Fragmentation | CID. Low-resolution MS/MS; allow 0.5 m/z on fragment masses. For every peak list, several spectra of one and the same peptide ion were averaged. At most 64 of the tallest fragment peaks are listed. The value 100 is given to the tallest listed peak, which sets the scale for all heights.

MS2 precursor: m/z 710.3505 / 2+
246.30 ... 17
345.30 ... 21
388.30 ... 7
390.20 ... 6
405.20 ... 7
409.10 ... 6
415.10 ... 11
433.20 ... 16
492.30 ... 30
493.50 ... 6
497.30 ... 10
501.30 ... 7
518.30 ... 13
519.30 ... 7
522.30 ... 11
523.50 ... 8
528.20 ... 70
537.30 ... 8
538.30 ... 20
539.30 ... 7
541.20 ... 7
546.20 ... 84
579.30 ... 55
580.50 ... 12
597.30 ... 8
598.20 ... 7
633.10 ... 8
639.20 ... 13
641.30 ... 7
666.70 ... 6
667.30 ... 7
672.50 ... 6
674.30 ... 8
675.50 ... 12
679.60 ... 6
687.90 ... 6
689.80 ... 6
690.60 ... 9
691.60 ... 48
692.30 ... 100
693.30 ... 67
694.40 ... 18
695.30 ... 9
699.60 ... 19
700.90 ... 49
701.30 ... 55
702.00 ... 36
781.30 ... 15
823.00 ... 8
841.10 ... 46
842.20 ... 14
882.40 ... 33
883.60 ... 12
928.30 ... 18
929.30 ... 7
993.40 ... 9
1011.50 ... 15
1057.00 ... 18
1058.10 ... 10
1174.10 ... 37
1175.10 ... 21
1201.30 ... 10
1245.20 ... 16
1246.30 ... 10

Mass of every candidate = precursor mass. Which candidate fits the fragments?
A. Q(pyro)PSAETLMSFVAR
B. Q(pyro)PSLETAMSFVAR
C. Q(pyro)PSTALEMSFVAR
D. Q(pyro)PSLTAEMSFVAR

Q(pyro)PSLETAMSFVAR (B).

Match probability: 99%
Fragment assignments:
| m/z | ion |
|---|---|
| 692.30 | b7-H2O |
| 701.30 | precursor-H2O++ |
| 579.30 | y5 |
| 841.10 | b8 |
| 882.40 | y8 |
| 492.30 | y4 |
| 345.30 | y3 |
| 538.30 | b5 |
| 928.30 | b9 |
| 246.30 | y2 |
| 781.30 | y7 |
| 1011.50 | y9 |
| 842.20 | b8 M+1 |
| 639.20 | b6 |
| 883.60 | y8 M+1 |
| 497.30 | y9-H2O++ |
| 993.40 | y9-H2O |
| 597.30 | y11-H2O++ |
| 539.30 | b5 M+1 |
| 929.30 | b9 M+1 |
| 409.10 | b4 |